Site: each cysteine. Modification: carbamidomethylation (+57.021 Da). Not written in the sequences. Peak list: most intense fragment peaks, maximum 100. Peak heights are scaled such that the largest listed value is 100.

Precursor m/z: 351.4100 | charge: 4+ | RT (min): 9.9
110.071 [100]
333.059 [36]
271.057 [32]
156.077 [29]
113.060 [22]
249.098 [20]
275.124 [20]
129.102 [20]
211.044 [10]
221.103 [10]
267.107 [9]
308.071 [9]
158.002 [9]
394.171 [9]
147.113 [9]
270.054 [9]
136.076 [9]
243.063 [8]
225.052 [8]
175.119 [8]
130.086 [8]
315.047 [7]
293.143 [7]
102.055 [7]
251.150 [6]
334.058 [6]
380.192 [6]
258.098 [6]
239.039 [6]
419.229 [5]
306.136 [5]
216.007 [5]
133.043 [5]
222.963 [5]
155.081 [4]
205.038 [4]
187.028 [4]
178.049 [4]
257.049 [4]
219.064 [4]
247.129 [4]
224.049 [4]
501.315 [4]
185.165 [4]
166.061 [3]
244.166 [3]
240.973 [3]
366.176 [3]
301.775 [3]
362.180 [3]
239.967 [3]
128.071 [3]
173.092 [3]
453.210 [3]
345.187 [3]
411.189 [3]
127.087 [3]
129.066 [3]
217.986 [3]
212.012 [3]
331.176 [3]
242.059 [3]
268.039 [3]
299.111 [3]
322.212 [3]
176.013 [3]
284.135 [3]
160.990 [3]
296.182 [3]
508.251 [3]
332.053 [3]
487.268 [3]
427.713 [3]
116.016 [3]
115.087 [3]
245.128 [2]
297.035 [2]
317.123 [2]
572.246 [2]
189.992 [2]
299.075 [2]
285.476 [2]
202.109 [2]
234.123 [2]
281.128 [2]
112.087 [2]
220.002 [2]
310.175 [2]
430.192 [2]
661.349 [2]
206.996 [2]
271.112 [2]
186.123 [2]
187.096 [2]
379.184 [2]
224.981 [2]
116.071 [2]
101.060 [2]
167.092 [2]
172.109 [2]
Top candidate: LHDSECCTRPK
Match probability: 0.99
PTMs: only the fixed ones
Molecular formula: C55H91N19O20S2
Precursor mass error: -1.4 ppm
Intensity explained: 27%
Bonds covered: 8 of 10
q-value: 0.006
What each peak is:
mz,ion
110.071,immonium H
129.102,y1-H2O
147.113,y1
130.086,y1-NH3
102.055,immonium E
251.150,b2
133.043,immonium C(cam)
501.315,y4
244.166,y2
366.176,b3
453.210,b4
411.189,y6++
331.176,y5++
112.087,immonium R-NH3
661.349,y5

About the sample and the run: Biological source: Arabidopsis thaliana. Enzyme: trypsin. The instrument was Q Exactive HF-X, and the fragmentation method was HCD.